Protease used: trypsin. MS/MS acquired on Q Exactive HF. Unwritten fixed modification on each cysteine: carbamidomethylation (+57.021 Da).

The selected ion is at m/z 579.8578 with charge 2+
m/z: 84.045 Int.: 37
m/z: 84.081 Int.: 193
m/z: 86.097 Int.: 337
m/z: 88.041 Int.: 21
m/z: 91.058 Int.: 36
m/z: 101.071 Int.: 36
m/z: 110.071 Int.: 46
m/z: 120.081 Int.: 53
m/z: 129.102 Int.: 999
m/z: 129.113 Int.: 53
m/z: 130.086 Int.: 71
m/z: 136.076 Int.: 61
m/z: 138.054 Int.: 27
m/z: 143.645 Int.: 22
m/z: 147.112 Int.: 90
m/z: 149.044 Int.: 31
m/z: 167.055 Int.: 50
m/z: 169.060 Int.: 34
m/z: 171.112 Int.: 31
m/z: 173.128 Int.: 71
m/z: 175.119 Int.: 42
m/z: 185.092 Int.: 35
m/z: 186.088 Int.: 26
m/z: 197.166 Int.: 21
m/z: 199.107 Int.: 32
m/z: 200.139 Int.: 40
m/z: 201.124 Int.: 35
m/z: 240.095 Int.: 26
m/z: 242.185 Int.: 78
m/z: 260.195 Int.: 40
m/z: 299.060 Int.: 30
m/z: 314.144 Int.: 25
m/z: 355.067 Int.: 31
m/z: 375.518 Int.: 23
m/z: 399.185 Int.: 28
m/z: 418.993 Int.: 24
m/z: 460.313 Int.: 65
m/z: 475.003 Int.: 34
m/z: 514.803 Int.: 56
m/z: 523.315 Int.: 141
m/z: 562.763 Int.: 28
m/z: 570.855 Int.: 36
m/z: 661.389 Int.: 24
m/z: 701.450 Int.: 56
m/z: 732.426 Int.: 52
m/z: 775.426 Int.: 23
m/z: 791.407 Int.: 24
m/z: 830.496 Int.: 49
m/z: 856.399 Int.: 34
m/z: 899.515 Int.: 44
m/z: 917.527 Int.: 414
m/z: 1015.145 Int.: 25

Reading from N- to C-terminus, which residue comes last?
The residue is lysine (K).

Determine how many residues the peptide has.
Residue count: 10.

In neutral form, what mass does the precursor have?
In daltons, 1157.701, from (m/z − 1.00728) × 2.

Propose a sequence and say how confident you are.
IKSELQSLLK
Confidence: near certain
Alternatives: none close

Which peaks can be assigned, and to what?
84.045 Imm-E-H2O | 84.081 Imm-K-NH3 | 86.097 Imm-L/I | 101.071 Imm-Q | 129.102 y1-H2O | 130.086 y1-NH3 | 147.112 y1 | 242.185 b2 | 260.195 y2 | 460.313 y4 | 514.803 y9-NH3++ | 523.315 y9++ | 570.855 precursor-H2O++ | 701.450 y6 | 830.496 y7 | 899.515 b8 | 917.527 y8

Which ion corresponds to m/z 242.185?
The peak at m/z 242.185 is the ion b2, which here means the first 2 residues (IK), charge 1+.

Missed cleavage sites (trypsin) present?
missed=1; after K2.

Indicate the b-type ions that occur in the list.
b2 and b8.

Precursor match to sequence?
A theoretical m/z of 579.8583 puts the error at -0.8 ppm.